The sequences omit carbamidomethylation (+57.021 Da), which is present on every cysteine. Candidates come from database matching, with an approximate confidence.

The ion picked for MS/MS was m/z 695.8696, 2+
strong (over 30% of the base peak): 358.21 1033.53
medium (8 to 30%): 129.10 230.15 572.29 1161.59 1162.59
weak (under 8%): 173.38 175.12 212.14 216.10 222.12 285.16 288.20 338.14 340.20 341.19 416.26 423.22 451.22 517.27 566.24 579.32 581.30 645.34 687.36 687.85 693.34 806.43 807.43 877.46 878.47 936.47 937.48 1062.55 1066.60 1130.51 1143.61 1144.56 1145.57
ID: TKQPEIDYQLR - 99%
Modifications: none
Formula: C61H99N17O20
Explained intensity: 85%
Bond coverage: 9 of 10
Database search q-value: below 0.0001
Protein match: Uncharacterized protein (FEAC_18960, A0A0D8FVY4)
Residues: 487-497
Species: Ferrimicrobium acidiphilum
Observed mass: 1389.725 Da
Annotated peaks: 175.12 (y1) | 212.14 (b2-H2O) | 230.15 (b2) | 288.20 (y2) | 340.20 (b3-H2O) | 358.21 (b3) | 416.26 (y3) | 517.27 (y8^2) | 572.29 (y9-H2O^2) | 579.32 (y4) | 581.30 (y9^2) | 645.34 (y10^2) | 687.36 (p-NH3^2) | 807.43 (y6) | 936.47 (y7) | 937.48 (y7 13C) | 1033.53 (y8) | 1144.56 (y9-NH3) | 1145.57 (y9-NH3 13C) | 1161.59 (y9) | 1162.59 (y9 13C)

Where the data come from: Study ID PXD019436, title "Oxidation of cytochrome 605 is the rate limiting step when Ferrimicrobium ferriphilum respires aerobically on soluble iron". The analysed material came from Ferrimicrobium acidiphilum DSM 19497. Sample details: strain: DSM 19497; material: cells. Digestion of the proteins employed trypsin. MS/MS on Orbitrap Fusion, fragmentation by HCD.